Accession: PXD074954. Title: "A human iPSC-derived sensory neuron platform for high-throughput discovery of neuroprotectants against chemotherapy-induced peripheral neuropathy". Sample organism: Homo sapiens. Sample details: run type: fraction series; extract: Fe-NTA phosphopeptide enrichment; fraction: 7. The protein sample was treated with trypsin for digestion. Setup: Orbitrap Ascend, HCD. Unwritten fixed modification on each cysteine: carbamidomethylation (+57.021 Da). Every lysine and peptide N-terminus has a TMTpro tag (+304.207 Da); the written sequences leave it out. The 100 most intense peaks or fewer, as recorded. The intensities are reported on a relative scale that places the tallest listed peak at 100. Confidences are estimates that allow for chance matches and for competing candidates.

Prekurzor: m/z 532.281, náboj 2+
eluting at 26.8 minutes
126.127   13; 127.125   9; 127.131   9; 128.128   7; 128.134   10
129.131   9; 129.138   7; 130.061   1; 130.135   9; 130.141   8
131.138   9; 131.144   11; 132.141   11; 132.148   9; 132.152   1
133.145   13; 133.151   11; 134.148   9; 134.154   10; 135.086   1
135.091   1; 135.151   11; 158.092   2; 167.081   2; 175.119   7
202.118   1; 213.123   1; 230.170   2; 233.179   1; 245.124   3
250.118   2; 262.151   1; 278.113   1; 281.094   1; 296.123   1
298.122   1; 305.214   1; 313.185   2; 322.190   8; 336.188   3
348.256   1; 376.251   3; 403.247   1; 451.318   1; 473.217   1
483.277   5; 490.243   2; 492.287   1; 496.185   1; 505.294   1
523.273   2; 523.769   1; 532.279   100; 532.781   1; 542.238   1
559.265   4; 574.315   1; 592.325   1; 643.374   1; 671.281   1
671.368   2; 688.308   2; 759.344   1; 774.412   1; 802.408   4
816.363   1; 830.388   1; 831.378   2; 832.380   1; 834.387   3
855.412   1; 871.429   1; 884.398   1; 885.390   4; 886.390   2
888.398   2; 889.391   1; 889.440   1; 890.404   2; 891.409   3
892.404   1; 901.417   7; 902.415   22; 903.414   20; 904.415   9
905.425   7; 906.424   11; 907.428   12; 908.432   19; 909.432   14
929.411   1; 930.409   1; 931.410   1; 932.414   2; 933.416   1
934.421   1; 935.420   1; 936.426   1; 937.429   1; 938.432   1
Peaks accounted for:
| m/z | ion |
|---|---|
| 126.13 | tag reporter |
| 127.13 | tag reporter |
| 127.13 | tag reporter |
| 128.13 | tag reporter |
| 128.13 | tag reporter |
| 129.13 | tag reporter |
| 129.14 | tag reporter |
| 130.14 | tag reporter |
| 130.14 | tag reporter |
| 131.14 | tag reporter |
| 131.14 | tag reporter |
| 132.14 | tag reporter |
| 132.15 | tag reporter |
| 132.15 | tag reporter |
| 133.15 | tag reporter |
| 133.15 | tag reporter |
| 134.15 | tag reporter |
| 134.15 | tag reporter |
| 135.15 | tag reporter |
| 158.09 | y1-NH3 |
| 175.12 | y1 |
| 245.12 | y2-NH3 |
| 262.15 | y2 |
| 278.11 | int. ES[Dehydrated]P-H2O |
| 296.12 | int. ES[Dehydrated]P |
| 298.12 | int. S[Dehydrated]PM |
| 305.21 | cleaved tag |
| 348.26 | a1 |
| 376.25 | b1 |
| 473.22 | y4-NH3 |
| 490.24 | y4 |
| 505.29 | b2 |
| 523.27 | parent-H2O^2 |
| 532.28 | parent^2 |
| 532.78 | parent^2 iso1 |
| 542.24 | y5-NH3 |
| 559.27 | y5 |
| 574.32 | b3 |
| 643.37 | a4 |
| 671.28 | y6-NH3 |
| 671.37 | b4 |
| 688.31 | y6 |
| 774.41 | a5 |
| 802.41 | b5 |
| 871.43 | b6-H2O |
| 889.44 | b6 |
Best candidate: AES[Dehydrated]PMSR
Match confidence: 90%
Mods: dehydration on S3; Molecular formula: C38[13C]7H75N11[15N]2O14S; Explained intensity: 63%; Backbone bonds with an ion: 6 of 6; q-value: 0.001; Protein: Coiled-coil domain-containing protein 9B (CCDC9B, Q6ZUT6); Position in protein: 53-59; Taxon: Homo sapiens; Precursor neutral mass: 1062.547 Da; Residues whose order the peaks leave open: none